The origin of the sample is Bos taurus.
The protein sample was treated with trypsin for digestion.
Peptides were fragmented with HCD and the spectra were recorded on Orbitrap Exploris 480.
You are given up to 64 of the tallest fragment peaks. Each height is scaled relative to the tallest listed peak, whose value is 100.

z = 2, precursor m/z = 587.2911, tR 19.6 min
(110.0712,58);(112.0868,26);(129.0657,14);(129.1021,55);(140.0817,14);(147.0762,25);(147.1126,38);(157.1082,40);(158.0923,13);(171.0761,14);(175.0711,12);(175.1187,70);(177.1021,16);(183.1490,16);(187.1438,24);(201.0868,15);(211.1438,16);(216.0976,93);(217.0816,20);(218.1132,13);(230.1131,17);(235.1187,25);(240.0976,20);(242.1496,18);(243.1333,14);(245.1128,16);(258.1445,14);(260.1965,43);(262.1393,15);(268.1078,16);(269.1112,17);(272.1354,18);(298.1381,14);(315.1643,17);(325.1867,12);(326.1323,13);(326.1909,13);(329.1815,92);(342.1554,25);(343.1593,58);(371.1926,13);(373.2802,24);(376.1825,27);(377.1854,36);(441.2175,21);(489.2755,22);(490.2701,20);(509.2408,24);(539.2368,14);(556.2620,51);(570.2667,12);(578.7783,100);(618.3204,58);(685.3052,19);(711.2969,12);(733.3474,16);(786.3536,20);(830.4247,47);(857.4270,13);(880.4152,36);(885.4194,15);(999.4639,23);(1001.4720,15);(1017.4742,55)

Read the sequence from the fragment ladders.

The precursor ion at m/z 587.2911 carries charge 2+, so its neutral mass is 1172.568 Da.

Stepping through the y ions from the C-terminus, beginning from water plus a proton (19.018):
y1 175.1187: +156.1009 = R
y? 489.2755: +314.1568 = a gap consistent with K + W, or Q + W
y? 618.3204: +129.0449 = E
y? 733.3474: +115.0270 = D
y? 880.4152: +147.0678 = F
y? 1017.4742: +137.0590 = H
What remains between the final y ion and the whole peptide (MH+)? 156.10 = R

b series (read from the N-terminus; start 1.007, a proton):
b? 556.2620: +555.2547 = a gap that this step does not resolve
b? 685.3052: +129.0432 = E
b? 786.3536: +101.0484 = T
b? 885.4194: +99.0658 = V
b? 999.4639: +114.0445 = N
Last b ion to whole peptide (MH+, less water): 156.10 = R

Matched peptide: RHFDETVNR. Calculated mass: 1172.569 Da.

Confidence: secure
Explained peaks:
- immonium H, 110.07
- immonium R-NH3, 112.09
- y1-H2O, 157.11
- y1-NH3, 158.09
- y1, 175.12
- y2-NH3, 272.14
- int(TVN), 315.16
- b5^2, 343.16
- y4, 489.28
- y8^2, 509.24
- b4-NH3, 539.24
- b4, 556.26
- precursor-NH3^2, 578.78
- y5, 618.32
- b5, 685.31
- y6, 733.35
- b6, 786.35
- a7, 857.43
- y7, 880.42
- b7, 885.42
- b8, 999.46
- y8, 1017.47